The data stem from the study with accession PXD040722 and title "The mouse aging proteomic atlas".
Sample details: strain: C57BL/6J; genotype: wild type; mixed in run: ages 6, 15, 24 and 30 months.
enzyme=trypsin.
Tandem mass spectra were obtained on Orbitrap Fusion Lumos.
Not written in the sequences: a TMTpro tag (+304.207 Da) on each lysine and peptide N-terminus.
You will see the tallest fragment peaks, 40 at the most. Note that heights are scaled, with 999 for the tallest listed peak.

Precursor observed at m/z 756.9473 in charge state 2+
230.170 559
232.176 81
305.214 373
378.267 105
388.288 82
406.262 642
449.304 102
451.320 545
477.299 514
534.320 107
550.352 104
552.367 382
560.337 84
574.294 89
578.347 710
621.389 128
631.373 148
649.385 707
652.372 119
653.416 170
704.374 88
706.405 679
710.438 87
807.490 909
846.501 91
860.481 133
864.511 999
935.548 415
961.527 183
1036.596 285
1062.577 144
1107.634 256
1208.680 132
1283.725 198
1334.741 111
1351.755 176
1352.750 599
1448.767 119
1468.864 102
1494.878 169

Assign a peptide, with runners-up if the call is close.
TATAGPGTTK
Reliability: secure

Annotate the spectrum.
864.511 -> y6+ | 807.490 -> y5+ | 578.347 -> b3+ | 649.385 -> b4+ | 706.405 -> b5+ | 406.262 -> b1+ | 451.320 -> y1+ | 477.299 -> b2+ | 935.548 -> y7+ | 552.367 -> y2+ | 305.214 -> intact tag | 1036.596 -> y8+ | 1107.634 -> y9+ | 961.527 -> b8+ | 653.416 -> y3+ | 631.373 -> b4-H2O+ | 1062.577 -> b9+ | 860.481 -> b7+ | 621.389 -> a4+ | 378.267 -> a1+ | 550.352 -> a3+ | 449.304 -> a2+ | 846.501 -> y6-H2O+ | 710.438 -> y4+ | 560.337 -> b3-H2O+